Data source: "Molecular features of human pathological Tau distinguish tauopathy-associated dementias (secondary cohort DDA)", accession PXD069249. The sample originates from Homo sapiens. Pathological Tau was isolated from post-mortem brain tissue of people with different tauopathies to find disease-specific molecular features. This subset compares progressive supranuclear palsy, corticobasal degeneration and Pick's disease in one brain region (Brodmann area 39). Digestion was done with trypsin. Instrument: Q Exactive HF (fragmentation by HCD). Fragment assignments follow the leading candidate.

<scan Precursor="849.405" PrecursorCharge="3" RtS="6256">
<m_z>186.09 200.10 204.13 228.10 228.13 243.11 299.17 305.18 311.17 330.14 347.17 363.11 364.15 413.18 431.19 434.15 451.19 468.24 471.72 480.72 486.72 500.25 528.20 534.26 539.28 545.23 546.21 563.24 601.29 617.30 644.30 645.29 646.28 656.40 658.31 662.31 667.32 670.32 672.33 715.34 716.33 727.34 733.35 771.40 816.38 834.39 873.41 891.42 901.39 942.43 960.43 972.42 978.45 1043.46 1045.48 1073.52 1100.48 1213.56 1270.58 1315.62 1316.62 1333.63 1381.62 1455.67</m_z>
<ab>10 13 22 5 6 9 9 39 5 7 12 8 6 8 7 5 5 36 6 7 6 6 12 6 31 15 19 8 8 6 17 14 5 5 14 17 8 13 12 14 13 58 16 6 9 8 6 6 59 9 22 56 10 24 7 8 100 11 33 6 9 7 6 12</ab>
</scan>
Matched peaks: 204.13 = y2 | 305.18 = y3 | 468.24 = y4 | 539.28 = y5 | 670.32 = y6 | 727.34 = y7 | 901.39 = y8 | 972.42 = y9 | 486.72 = y9++ | 1043.46 = y10 | 1100.48 = y11 | 1213.56 = y12 | 1270.58 = y13 | 1455.67 = y15 | 200.10 = b2 | 347.17 = b3 | 563.24 = b5 | 662.31 = b6 | 733.35 = b7 | 834.39 = b8 | 891.42 = b9 | 978.45 = b10 | 1333.63 = b14 | 1381.62 = y14-NH3 | 330.14 = b3-NH3 | 431.19 = b4-NH3 | 545.23 = b5-H2O | 546.21 = b5-NH3 | 644.30 = b6-H2O | 645.29 = b6-NH3 | 715.34 = b7-H2O | 716.33 = b7-NH3 | 873.41 = b9-H2O | 960.43 = b10-H2O | 1073.52 = b11-H2O | 1315.62 = b14-H2O | 186.09 = int(GQ) | 228.13 = int(GLG) | 243.11 = int(GQG) | 299.17 = int(LGQ) | 363.11 = int(C[+71.0371]GM) | 364.15 = int(FTD) | 434.15 = int(AC[+71.0371]GM) | 1316.62 = b14-H2O isotope
Best hit: QAFTDVATGSLGQGLGAAC[+71.0371]GMAYTGK, probability 0.75 or other, probability 0.25
Measured neutral mass: 2545.193 Da